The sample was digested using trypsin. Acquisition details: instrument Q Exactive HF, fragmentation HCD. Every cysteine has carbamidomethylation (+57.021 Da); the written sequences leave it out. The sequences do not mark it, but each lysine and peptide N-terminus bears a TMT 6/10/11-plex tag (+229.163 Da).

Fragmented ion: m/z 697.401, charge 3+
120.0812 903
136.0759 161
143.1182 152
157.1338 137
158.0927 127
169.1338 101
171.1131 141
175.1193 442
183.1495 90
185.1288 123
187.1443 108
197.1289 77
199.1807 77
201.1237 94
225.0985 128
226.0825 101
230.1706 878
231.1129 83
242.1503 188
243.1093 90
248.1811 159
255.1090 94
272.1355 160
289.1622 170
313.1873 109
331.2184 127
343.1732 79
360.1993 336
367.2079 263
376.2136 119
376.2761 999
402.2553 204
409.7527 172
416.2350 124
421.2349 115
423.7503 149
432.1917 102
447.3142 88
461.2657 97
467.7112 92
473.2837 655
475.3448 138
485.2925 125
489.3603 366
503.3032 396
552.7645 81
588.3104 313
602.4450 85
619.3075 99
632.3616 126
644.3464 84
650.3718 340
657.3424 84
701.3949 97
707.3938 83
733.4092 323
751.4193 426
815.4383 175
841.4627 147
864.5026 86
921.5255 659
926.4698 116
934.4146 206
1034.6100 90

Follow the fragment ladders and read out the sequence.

The precursor ion (m/z 697.401, charge 3+) has a neutral mass of 2089.181 Da.

The y ladder begins at 19.018 (water plus a proton) and is read from the C-terminus:
y1 175.1193: +156.1015 = R
y2 289.1622: +114.0429 = N
y3 360.1993: +71.0371 = A
y4 473.2837: +113.0844 = L/I
y5 588.3104: +115.0267 = D
y6 701.3949: +113.0845 = L/I
y7 815.4383: +114.0434 = N
Subtracting the last y ion from MH+: 1274.75 = unidentified residues

Starting from a proton (1.007), the b series reads from the N-terminus:
b1 331.2184: +330.2111 = T with the terminal +229.16
b2 402.2553: +71.0369 = A
b3 503.3032: +101.0479 = T
b4 650.3718: +147.0686 = F
b5 751.4193: +101.0475 = T
b6 864.5026: +113.0833 = L/I
b7 921.5255: +57.0229 = G
b8 1034.6100: +113.0845 = L/I

Given the precursor mass, the b ion at 1034.6100 and the y ion at 815.4383 break bonds that are 241.15 apart: a mass that would fit L/I + Q

That gives TATFTLGL{241.15}NLDLANR; these steps do not settle the rest. L = Leu or Ile.

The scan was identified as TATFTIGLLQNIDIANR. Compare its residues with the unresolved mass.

241.15 = LQ (calculated 241.143)
Peptide mass: 2089.173 Da (calculated).

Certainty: 0.99
Peak identities: imm(F) 120.0812; IG-CO internal 143.1182; IA-CO internal 157.1338; y1-NH3 158.0927; IG internal 171.1131; y1 175.1193; IA internal 185.1288; cleaved tag 230.1706; LQ internal 242.1503; QN internal 243.1093; y2-NH3 272.1355; y2 289.1622; b1 331.2184; y3-NH3 343.1732; y3 360.1993; b2 402.2553; y4 473.2837; b3-H2O 485.2925; b3 503.3032; y5 588.3104; b4-H2O 632.3616; b4 650.3718; y6 701.3949; b5-H2O 733.4092; b5 751.4193; y7 815.4383; b6 864.5026; b7 921.5255; y8-NH3 926.4698; b8 1034.6100